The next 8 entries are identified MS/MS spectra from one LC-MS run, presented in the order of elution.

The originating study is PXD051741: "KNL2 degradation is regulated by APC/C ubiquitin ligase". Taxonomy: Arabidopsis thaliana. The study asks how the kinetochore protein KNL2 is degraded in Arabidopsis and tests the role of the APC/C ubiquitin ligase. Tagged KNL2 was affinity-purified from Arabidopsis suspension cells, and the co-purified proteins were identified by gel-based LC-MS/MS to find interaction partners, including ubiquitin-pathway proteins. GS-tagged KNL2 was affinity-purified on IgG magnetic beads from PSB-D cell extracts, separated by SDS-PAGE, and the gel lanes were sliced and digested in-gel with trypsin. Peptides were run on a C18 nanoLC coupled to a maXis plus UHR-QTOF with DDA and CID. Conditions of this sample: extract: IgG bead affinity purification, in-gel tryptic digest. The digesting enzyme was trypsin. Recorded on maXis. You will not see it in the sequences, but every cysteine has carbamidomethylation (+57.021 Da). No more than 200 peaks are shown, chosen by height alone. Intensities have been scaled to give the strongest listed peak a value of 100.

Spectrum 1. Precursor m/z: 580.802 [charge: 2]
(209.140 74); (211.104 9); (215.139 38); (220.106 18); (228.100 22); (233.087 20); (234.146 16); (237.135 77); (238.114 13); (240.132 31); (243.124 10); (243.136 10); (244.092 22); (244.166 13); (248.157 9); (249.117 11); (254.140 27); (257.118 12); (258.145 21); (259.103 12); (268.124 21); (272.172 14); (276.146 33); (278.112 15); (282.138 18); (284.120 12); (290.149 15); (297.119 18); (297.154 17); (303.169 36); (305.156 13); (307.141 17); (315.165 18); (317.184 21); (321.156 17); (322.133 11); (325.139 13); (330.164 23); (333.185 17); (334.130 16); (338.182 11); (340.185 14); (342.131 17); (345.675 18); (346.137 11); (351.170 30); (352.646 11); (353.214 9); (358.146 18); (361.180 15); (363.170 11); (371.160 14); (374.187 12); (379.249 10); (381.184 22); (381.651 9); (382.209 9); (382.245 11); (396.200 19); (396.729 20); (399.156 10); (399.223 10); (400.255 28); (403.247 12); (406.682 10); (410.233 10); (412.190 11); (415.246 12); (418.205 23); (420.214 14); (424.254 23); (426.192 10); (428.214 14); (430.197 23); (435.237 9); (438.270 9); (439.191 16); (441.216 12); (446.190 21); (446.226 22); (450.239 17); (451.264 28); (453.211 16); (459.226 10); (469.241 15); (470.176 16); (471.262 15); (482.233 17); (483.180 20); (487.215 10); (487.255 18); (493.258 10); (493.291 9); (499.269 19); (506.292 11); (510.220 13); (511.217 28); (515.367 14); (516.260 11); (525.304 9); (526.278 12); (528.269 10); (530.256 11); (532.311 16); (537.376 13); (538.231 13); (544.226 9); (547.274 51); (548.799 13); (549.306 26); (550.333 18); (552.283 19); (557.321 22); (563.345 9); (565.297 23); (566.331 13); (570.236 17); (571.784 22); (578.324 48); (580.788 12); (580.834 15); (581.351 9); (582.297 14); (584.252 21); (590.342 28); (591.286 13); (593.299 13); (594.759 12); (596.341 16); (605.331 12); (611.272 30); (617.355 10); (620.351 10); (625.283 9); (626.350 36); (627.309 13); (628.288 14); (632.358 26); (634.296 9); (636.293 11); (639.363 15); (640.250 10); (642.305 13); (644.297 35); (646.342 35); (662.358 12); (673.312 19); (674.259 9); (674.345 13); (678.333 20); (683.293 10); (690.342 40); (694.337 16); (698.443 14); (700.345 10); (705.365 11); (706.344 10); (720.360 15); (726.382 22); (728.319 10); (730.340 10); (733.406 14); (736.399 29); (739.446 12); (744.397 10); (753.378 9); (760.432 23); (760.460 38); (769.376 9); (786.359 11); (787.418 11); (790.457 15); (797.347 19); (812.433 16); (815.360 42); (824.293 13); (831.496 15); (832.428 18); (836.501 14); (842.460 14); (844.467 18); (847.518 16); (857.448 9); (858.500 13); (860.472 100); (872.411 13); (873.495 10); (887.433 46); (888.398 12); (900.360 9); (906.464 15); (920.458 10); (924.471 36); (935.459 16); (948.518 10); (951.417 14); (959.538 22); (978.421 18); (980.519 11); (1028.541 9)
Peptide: HVTLVTEM(+15.99)SK
Confidence: highly likely
Modifications: oxidation on M8
Chemical formula: C49H85N13O17S
Calculated monoisotopic mass: 1159.5907 Da
Marked peaks:
860.472 y8-CH4SO
237.135 b2
209.140 a2
547.274 y5-CH4SO
924.471 y8
646.342 y6-CH4SO
611.272 y5
451.264 b4
446.226 y4-CH4SO
381.184 y3
959.538 y9-CH4SO
317.184 b6-H2O 2+
550.333 b5
234.146 y2
906.464 y8-H2O
510.220 y4
363.170 y3-H2O
338.182 b3

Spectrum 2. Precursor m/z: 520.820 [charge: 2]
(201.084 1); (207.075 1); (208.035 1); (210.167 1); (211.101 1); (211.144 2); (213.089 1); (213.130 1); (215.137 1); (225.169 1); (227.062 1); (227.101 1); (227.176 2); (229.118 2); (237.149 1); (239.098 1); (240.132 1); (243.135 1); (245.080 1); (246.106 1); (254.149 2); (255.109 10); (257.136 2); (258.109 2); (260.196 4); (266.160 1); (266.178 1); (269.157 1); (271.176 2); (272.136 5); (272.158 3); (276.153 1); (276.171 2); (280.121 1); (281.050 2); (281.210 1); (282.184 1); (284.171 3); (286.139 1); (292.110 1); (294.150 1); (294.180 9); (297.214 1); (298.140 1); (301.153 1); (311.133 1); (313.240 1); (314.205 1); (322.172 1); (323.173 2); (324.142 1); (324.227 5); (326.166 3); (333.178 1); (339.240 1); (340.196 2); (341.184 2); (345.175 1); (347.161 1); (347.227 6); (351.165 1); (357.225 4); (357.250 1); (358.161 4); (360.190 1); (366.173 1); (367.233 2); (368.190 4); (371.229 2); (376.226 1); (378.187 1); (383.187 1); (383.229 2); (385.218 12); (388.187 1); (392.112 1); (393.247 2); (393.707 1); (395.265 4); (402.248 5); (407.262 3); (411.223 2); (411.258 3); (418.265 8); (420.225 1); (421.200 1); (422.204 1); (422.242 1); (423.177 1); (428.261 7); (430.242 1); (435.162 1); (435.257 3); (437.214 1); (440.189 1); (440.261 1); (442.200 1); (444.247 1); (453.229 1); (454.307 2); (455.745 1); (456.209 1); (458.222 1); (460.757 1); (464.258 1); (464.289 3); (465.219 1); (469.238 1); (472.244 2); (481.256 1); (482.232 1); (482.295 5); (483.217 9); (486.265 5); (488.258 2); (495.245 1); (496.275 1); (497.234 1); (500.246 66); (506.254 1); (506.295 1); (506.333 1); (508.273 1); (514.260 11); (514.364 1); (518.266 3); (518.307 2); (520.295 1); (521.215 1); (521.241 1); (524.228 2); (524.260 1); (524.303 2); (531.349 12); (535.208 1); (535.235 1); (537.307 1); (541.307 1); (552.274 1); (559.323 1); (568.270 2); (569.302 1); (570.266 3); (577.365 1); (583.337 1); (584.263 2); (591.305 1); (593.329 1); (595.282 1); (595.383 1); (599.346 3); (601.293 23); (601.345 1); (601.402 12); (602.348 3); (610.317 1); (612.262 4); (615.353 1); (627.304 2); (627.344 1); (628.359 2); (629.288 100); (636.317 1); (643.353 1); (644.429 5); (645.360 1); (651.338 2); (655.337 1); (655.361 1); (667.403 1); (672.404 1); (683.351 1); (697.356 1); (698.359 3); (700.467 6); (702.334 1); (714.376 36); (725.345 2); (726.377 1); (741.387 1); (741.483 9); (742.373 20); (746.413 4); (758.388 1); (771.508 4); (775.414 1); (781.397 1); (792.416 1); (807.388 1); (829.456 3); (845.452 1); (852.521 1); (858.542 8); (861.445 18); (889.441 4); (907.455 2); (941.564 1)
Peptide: VAEPILASLK
Confidence: highly likely
Modifications: none
Chemical formula: C48H85N11O14
Calculated monoisotopic mass: 1039.6277 Da
Marked peaks:
531.349 y5
741.483 y7
418.265 y4
347.227 y3
644.429 y6
260.196 y2
272.158 a3
852.521 y8-H2O
941.564 y9
314.205 y6-NH3 2+
266.178 y5 2+

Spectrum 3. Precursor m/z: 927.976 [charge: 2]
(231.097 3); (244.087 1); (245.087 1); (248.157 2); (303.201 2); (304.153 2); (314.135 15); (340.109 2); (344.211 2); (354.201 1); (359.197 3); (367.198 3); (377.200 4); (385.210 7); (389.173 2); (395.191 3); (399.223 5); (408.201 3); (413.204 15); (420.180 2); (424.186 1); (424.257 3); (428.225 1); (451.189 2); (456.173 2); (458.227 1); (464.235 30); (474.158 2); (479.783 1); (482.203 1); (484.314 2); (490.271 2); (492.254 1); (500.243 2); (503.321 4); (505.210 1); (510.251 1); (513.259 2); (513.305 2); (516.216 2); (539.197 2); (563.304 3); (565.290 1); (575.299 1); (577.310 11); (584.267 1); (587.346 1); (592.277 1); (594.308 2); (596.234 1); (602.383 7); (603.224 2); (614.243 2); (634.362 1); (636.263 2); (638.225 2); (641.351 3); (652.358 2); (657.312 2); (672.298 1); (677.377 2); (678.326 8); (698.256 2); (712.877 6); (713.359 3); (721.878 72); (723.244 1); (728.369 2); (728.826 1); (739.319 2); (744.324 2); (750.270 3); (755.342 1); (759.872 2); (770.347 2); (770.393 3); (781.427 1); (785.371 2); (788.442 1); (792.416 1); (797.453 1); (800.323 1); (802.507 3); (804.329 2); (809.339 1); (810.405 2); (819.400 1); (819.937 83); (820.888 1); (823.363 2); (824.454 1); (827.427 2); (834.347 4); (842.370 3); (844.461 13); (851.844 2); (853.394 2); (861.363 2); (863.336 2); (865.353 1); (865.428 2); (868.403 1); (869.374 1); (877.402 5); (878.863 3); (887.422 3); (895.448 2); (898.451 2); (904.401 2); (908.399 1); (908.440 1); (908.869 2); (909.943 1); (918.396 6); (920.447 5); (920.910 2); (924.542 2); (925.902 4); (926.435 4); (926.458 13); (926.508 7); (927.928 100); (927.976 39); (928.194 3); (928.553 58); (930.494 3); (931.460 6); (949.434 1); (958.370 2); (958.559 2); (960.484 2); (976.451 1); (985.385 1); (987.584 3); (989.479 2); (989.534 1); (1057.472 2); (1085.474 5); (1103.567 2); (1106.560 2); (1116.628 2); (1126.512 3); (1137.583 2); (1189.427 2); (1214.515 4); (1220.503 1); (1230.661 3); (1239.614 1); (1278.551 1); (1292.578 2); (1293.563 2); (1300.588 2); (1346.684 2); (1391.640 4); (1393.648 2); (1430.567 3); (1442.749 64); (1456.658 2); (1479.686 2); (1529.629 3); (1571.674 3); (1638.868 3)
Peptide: SEPVPDNENASIVTVVGK
Confidence: almost certain
Modifications: none
Chemical formula: C79H131N21O30
Calculated monoisotopic mass: 1853.9371 Da
Marked peaks:
819.937 y16 2+
721.878 y14 2+
1442.749 y14
927.976 precursor 2+
413.204 b4
314.135 b3
602.383 y6
385.210 a4
712.877 y14-H2O 2+
503.321 y5
987.584 y10
1638.868 y16
802.507 y8
713.359 y14-NH3 2+
395.191 b4-H2O
1230.661 y12
1116.628 y11
303.201 y3
456.173 internal-PDNE
739.319 b7
510.251 b5

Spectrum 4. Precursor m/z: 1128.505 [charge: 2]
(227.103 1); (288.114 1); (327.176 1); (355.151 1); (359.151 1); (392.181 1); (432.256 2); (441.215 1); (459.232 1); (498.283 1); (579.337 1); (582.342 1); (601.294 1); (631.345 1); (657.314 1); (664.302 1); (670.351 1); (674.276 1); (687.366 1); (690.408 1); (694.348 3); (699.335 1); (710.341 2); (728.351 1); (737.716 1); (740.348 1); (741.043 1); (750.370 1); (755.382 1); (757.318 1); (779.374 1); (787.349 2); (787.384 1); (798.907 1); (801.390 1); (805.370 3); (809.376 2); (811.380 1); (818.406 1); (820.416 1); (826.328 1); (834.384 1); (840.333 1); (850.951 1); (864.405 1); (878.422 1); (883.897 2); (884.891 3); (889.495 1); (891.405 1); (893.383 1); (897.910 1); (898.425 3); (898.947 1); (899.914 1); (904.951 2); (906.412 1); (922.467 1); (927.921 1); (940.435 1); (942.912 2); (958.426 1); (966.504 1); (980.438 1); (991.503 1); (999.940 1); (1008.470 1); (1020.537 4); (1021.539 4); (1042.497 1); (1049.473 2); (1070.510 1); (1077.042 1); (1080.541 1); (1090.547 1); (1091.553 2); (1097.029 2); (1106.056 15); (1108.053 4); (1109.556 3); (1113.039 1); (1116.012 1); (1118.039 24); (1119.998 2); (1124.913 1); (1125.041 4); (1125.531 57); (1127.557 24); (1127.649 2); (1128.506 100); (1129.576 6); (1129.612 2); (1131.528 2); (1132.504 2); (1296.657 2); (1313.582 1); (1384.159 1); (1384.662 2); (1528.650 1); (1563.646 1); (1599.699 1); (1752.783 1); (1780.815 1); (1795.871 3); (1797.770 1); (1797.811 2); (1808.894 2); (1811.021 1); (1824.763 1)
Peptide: ASVNSPTASQM(+15.99)DELDDFSIGR
Confidence: highly likely
Modifications: oxidation on M11
Chemical formula: C92H146N26O38S
Calculated monoisotopic mass: 2255.0012 Da
Marked peaks:
1128.506 precursor 2+
694.348 y6
432.256 y4
942.912 y17 2+
1119.998 precursor-NH3 2+
1797.811 y16
809.376 y7
710.341 b8-H2O
1049.473 y19 2+
999.940 y18 2+
1528.650 y13
441.215 b5-H2O
1824.763 b17
728.351 b8
1313.582 y11
657.314 b7
922.467 y8
1599.699 y14

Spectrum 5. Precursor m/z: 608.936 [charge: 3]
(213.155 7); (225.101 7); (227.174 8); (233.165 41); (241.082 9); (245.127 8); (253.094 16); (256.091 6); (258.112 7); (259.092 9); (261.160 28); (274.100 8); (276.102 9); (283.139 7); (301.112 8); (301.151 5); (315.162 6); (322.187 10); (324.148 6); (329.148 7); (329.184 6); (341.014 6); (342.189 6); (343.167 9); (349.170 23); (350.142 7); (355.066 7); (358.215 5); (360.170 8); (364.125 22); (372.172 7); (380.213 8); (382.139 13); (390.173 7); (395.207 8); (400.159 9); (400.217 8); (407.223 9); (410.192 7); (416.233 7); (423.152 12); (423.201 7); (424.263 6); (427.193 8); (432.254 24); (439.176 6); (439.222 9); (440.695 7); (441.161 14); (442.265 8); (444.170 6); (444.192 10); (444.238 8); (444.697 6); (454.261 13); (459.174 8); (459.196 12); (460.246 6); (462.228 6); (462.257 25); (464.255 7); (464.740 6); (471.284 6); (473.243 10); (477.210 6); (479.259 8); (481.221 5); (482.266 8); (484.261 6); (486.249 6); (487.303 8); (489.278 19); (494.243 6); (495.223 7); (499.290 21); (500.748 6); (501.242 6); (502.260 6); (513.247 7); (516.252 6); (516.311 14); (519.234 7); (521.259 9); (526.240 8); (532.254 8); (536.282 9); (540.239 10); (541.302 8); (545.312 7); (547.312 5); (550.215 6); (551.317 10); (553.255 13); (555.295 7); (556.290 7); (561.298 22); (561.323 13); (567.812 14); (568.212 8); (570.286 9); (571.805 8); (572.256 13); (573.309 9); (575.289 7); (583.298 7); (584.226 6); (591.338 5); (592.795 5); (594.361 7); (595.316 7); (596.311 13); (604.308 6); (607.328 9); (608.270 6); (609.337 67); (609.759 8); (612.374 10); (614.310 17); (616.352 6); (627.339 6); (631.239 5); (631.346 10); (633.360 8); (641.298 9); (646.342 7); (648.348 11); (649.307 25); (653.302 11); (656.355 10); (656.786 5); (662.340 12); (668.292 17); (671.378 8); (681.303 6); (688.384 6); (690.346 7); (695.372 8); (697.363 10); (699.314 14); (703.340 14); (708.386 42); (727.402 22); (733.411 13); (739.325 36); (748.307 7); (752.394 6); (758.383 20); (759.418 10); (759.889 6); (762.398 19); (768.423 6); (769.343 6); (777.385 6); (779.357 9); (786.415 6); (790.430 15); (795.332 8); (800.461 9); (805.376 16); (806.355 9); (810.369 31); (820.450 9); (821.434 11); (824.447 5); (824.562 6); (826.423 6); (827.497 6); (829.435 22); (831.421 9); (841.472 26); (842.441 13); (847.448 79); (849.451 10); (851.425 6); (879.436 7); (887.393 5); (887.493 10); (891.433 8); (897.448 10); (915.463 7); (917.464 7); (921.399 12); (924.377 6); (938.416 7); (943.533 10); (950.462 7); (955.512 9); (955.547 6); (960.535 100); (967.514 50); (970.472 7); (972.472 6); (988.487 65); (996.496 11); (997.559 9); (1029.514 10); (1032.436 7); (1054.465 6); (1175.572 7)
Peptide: EAEELWEQAADNYEK
Confidence: highly likely
Modifications: none
Chemical formula: C79H113N19O31
Calculated monoisotopic mass: 1823.7850 Da
Marked peaks:
739.325 y6
810.369 y7
668.292 y5
441.161 b4-H2O
572.256 b5
553.255 y4
921.399 y8-NH3
439.222 y3
459.174 b4
938.416 y8
887.393 b7
Probable second peptide in the scan: LVPEYSMSLDEEGISR, 3+, precursor 608.96. Ions: y4 432.254, y5 561.298, y6 690.346, y7 805.376

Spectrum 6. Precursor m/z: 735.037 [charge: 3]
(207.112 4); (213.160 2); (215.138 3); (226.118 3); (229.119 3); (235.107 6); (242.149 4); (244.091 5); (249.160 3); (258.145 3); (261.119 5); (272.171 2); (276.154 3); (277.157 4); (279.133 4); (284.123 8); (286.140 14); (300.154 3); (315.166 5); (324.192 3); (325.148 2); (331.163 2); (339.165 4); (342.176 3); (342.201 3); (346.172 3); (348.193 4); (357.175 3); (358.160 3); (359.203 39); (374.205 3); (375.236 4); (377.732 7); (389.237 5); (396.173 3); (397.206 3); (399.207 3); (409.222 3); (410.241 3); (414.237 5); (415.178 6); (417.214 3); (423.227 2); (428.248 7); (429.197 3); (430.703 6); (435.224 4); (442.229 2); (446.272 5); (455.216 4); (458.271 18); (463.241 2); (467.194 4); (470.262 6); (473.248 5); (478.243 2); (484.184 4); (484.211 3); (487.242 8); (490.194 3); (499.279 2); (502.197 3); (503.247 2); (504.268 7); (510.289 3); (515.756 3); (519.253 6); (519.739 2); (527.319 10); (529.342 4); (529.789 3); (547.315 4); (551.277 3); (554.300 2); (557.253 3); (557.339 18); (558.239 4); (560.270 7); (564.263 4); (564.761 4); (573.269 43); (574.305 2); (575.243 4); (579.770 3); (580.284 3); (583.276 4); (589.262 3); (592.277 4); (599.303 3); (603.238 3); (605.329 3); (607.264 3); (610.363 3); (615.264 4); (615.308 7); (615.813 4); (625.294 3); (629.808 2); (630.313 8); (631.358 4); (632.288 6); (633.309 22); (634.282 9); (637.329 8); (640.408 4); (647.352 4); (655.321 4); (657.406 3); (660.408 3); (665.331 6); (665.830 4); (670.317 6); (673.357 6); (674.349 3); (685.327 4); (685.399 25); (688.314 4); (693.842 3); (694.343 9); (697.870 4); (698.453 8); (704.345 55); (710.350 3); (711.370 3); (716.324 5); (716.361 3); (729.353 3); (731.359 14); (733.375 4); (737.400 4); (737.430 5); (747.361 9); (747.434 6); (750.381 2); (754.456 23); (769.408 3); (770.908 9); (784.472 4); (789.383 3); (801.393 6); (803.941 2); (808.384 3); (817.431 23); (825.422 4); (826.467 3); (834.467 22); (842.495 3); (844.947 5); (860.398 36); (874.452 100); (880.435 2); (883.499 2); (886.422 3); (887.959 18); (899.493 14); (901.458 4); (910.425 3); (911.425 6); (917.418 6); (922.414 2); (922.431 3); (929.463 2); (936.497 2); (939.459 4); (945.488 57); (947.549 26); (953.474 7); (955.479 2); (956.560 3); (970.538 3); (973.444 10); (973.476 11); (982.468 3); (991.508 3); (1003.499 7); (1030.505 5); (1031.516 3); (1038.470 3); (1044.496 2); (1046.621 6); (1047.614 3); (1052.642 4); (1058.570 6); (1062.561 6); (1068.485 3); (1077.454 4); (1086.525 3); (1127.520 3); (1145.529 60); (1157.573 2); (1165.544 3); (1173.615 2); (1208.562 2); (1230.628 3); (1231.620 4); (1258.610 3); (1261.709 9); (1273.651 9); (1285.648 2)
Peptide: TASDKEVEIGDLAGLAEDLEK
Confidence: almost certain
Modifications: none
Chemical formula: C93H155N23O38
Calculated monoisotopic mass: 2202.0903 Da
Marked peaks:
874.452 y8
1145.529 b11
945.488 y9
704.345 y6
573.269 b11 2+
860.398 b8
817.431 y7
633.309 y5
731.359 b7
286.140 internal-IGD
973.476 b9
487.242 b9 2+
504.268 y4
632.288 b6
430.703 b8 2+
1058.570 y10
665.331 b13 2+
1030.505 b10
473.248 y9 2+
389.237 y3
564.263 b11-H2O 2+
564.761 b11-H2O 2+ 13C
685.327 b14-NH3 2+
665.830 b13 2+ 13C
242.149 internal-LAG
615.264 b6-NH3
300.154 internal-EIG
1031.516 b10 13C
229.119 internal-EV
515.756 b10 2+
357.175 b7-H2O 2+
1127.520 b11-H2O
1230.628 y12
409.222 y7 2+
429.197 internal-LAED
276.154 y2
529.789 y10 2+
342.201 internal-VEI
324.192 internal-VEI-H2O
1258.610 b12
358.160 internal-EVE
258.145 y2-H2O
693.842 b14 2+
750.381 b15 2+
331.163 internal-SDK
478.243 b9-H2O 2+
503.247 b5
629.808 b12 2+
955.479 b9-H2O

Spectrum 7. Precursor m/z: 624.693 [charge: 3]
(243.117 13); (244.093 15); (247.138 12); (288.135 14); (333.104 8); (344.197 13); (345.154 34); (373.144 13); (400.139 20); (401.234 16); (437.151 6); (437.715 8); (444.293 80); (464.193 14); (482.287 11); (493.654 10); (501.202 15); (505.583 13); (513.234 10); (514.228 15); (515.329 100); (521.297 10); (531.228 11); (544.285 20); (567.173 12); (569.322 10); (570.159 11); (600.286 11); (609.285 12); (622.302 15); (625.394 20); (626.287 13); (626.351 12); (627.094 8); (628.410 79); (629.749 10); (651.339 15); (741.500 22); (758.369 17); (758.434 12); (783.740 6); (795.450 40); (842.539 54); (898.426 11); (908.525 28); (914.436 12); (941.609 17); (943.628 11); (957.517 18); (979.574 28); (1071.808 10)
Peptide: GVMISNESIVTLIAGVIR
Confidence: highly likely
Modifications: none
Chemical formula: C82H146N22O25S
Calculated monoisotopic mass: 1871.0550 Da
Marked peaks:
515.329 y5
444.293 y4
628.410 y6
842.539 y8
741.500 y7
941.609 y9
288.135 b3
344.197 internal-VMI
914.436 b9-NH3

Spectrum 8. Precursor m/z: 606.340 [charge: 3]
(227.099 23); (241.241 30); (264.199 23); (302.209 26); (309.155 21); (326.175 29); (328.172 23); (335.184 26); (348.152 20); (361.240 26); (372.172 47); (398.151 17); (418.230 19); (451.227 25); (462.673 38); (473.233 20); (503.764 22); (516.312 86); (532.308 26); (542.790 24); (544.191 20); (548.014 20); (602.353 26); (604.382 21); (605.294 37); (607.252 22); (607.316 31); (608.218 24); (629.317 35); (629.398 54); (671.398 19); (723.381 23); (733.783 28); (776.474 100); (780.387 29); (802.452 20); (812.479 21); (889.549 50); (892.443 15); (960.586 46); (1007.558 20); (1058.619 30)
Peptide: STTPEEVLAIFLVELR
Confidence: highly likely
Modifications: none
Chemical formula: C83H137N19O26
Calculated monoisotopic mass: 1815.9982 Da
Marked peaks:
516.312 y4
629.398 y5
889.549 y7
960.586 y8